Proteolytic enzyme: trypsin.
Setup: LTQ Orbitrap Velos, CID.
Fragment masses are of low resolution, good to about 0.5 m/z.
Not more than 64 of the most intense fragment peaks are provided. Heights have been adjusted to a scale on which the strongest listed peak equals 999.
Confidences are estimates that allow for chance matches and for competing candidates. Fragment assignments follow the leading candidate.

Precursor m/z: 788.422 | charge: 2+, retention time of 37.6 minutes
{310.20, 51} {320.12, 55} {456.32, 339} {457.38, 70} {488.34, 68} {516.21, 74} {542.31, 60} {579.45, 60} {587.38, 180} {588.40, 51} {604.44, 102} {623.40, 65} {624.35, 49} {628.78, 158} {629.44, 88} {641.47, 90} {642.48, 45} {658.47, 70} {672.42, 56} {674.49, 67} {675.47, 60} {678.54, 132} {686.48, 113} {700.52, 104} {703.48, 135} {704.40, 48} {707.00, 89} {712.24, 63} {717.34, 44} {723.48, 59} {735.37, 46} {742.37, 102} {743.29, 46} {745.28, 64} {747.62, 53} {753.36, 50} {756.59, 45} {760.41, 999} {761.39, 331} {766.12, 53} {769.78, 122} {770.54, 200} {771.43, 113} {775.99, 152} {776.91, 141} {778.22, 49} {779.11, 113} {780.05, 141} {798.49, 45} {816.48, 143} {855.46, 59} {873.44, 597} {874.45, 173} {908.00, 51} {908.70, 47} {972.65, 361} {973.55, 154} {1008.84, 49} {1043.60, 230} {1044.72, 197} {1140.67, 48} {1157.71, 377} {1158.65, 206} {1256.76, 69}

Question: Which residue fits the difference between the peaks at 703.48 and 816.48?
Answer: Difference 113.00, in line with leucine or isoleucine (L/I) (residue mass 113.08).

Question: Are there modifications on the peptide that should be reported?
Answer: No, there is none to report.

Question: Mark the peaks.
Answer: y7 760.41, y8 +L 873.44, y9 +V 972.65, y10 +A 1043.60, y11 +N 1157.71, y11^2 579.45, y12 +V 1256.76, y12^2 628.78, y13^2 +V 678.54, b3 +YGV 320.12, b6 +VNA 604.44, b7 +V 703.48, b8 +L 816.48, y7-18 742.37, y8-18 855.46, y11-17 1140.67, b5-17 516.21, b6-17 587.38, b7-17 686.48, b8-18 798.49, b6-17+i 588.40, b7+i 704.40, y7+i 761.39, y8+i 874.45, y9+i 973.55, y11+i 1158.65

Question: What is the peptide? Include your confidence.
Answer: YGVVNAVLPSGEKDK
Confidence: 0.99